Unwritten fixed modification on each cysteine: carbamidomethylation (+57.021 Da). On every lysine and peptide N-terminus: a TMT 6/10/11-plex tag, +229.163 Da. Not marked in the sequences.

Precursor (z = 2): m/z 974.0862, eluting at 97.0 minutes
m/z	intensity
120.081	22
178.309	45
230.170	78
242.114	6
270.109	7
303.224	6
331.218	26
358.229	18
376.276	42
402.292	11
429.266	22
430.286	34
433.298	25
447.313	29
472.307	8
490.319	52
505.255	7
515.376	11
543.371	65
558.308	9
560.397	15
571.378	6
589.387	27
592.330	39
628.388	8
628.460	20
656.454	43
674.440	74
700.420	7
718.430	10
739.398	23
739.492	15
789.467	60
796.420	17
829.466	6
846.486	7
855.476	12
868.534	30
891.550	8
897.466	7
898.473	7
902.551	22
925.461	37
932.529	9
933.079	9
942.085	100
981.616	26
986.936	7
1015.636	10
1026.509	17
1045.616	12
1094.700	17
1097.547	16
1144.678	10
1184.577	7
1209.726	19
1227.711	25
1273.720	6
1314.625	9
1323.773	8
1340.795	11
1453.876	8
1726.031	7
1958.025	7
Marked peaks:
- y1 +K, 376.28
- y2 +A, 447.31
- y3 +I, 560.40
- y4 +N, 674.44
- y5 +N(deam), 789.47
- y6 +I, 902.55
- y7 +L, 1015.64
- y8 +E, 1144.68
- b1 +T, 331.22
- b2 +V, 430.29
- b3 +L, 543.37
- b4 +I, 656.45
- b6 +M(ox)E, 932.53
- b7 +L, 1045.62
- b9 +IN(deam), 1273.72
- y9-CH4SO, 1227.71
- y10-CH4SO, 1340.80
- y11-CH4SO, 1453.88
- b5-CH4SO, 739.49
- b6-CH4SO, 868.53
- b7-CH4SO, 981.62
- b8-CH4SO, 1094.70
- b9-CH4SO, 1209.73
- b10-CH4SO, 1323.77
- a1, 303.22
- a2, 402.29
- a3, 515.38
- a4, 628.46
- prec-CH4SO 2+, 942.09
- cleaved tag, 230.17
Peptide matches:
- TVLIM(ox)ELIN(deam)NIAK (very high)
PTMs: oxidation on M5 and deamidation on N9 | Molecular formula: C82[13C]8H157N17[15N]2O25S | Calculated mass: 1946.1528 Da | Precursor error: +2.6 ppm | Bonds covered: 12 of 12 | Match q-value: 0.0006 | Protein's organism: Arabidopsis thaliana

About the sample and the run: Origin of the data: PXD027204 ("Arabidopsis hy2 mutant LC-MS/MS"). Source species: Arabidopsis thaliana. Sample details: strain: Col-4; material: seedlings; genotype: wild type; medium: half-strength Murashige and Skoog, 1% sucrose, agar; fraction: 5. Proteins were subjected to digestion with trypsin. MS/MS on Orbitrap Fusion Lumos, fragmentation by HCD.